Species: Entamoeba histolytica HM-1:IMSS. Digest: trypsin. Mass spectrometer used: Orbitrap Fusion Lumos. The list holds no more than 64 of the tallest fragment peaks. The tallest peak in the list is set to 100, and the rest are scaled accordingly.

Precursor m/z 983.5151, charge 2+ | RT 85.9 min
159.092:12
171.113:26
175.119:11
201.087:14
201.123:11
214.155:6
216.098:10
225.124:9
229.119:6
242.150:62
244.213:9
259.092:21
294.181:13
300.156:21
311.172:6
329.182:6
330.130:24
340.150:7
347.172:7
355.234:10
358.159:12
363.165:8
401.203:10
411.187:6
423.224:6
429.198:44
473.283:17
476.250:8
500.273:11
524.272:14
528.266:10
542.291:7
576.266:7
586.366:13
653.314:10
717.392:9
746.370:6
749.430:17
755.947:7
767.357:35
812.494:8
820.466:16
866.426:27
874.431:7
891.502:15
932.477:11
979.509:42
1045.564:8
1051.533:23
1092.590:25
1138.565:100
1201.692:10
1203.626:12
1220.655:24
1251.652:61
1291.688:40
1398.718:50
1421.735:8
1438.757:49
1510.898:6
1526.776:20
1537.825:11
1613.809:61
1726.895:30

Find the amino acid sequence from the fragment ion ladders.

Charge 2+ and m/z 983.5151 put the neutral mass of the precursor at 1965.016 Da.

The y-ion series, read from the C-terminus, with a start of 19.018 (water plus a proton):
y2 294.181: +275.163 = a gap that may be F + K (this step gives no order)
y3 423.224: +129.043 = E
y4 524.272: +101.048 = T
y5 653.314: +129.042 = E
y6 767.357: +114.043 = N
y7 866.426: +99.069 = V
y8 979.509: +113.083 = L/I
y9 1092.590: +113.081 = L/I
y10 1220.655: +128.065 = Q
y11 1291.688: +71.033 = A
y12 1438.757: +147.069 = F
y13 1537.825: +99.068 = V
The whole peptide (MH+) lies 428.20 above the last y ion, matching a stretch of undetermined residues

Here is the b series, read from the N-terminus and starting from a proton (1.007):
b2 171.113: +170.106 = a gap that may be A + V, or G + L/I (this step gives no order)
b3 300.156: +129.043 = E
b4 429.198: +129.042 = E
b5 528.266: +99.068 = V
b7 746.370: +218.104 = a gap that may be A + F (this step gives no order)
b8 874.431: +128.061 = Q

From these steps alone: [gap 170.106]EEVFAQLLVNETE[gap 275.163]. Any L could be I.

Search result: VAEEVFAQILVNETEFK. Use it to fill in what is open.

VA accounts for the 170.106 gap (calc. 170.106).
FK accounts for the 275.163 gap (calc. 275.163).
The peptide's calculated mass is 1965.010 Da.

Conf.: confident, 99%
Annotation: y2 +FK at 294.181; y3 +E at 423.224; y4 +T at 524.272; y5 +E at 653.314; y6 +N at 767.357; y7 +V at 866.426; y8 +L at 979.509; y9 +I at 1092.590; y10 +Q at 1220.655; y11 +A at 1291.688; y12 +F at 1438.757; y13 +V at 1537.825; b2 +VA at 171.113; b3 +E at 300.156; b4 +E at 429.198; b5 +V at 528.266; b7 +FA at 746.370; b8 +Q at 874.431; y10-NH3 at 1203.626; y12-NH3 at 1421.735; b4-H2O at 411.187; b14-NH3 at 1526.776; a4 at 401.203; a5 at 500.273; AEE internal at 330.130; EEV-H2O internal at 340.150; FAQ internal at 347.172; QIL internal at 355.234; EEV internal at 358.159